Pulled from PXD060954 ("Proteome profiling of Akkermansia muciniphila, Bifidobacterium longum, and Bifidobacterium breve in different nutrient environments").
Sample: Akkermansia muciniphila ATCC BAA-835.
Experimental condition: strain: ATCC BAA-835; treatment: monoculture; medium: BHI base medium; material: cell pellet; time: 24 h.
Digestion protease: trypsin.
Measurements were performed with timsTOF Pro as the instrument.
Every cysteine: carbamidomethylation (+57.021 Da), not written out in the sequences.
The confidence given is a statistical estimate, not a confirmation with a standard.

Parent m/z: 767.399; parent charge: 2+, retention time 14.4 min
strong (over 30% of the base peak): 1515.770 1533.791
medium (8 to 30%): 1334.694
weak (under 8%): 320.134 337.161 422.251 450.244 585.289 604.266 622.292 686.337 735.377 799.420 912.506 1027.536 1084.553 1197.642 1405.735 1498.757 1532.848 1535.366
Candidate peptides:
- QAHIGDIITCHIR - 99%
PTMs: only the fixed ones
Theoretical neutral mass: 1532.7882 Da
Intensity explained: 74%
Cleavages seen: 9 of 12
From protein: Large ribosomal subunit protein uL14 (rplN, B2UMS9)
Taxon: Akkermansia muciniphila
Precursor neutral mass: 1532.783 Da
Assigned peaks:
y4 585.289
y5 686.337
y6 799.420
y7 912.506
y8 1027.536
y9 1084.553
y10 1197.642
y11 1334.694
y12 1405.735
b3 337.161
b4 450.244
b6 622.292
b7 735.377
b3-17 320.134
a4 422.251
parent 1533.791